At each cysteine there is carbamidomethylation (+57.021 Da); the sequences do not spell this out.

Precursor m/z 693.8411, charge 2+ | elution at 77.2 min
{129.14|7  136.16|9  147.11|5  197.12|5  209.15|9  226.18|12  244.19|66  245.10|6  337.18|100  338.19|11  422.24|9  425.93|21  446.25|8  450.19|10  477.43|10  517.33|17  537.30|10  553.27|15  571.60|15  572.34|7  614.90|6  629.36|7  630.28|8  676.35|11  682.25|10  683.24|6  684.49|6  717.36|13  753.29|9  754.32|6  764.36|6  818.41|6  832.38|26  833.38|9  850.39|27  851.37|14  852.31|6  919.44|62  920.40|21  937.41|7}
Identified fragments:
y1+ +K 147.11
y2+ +P 244.19
y4+ +SD 446.25
y5+ +A 517.33
y6+ +I 630.28
y7+ +S 717.36
y8+ +D 832.38
y9+ +S 919.44
y12++ +PQL 629.36
y1-H2O+ 129.14
y2-H2O+ 226.18
b2-H2O+ 209.15
b3-H2O+ 337.18
b4-H2O+ 450.19
b5-H2O+ 537.30
y8+ isotope 833.38
y9+ isotope 920.40
What it could be:
1. EPQLSDSIASDPK [99%]
Mods: none | Molecular formula: C58H95N15O24 | Measured neutral mass: 1385.668 Da | Order taken from the database: P2-L4, S10-D11

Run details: The digesting enzyme was trypsin. Precursor fragmentation: HCD. The fragment scans are low resolution (about ±0.5 m/z).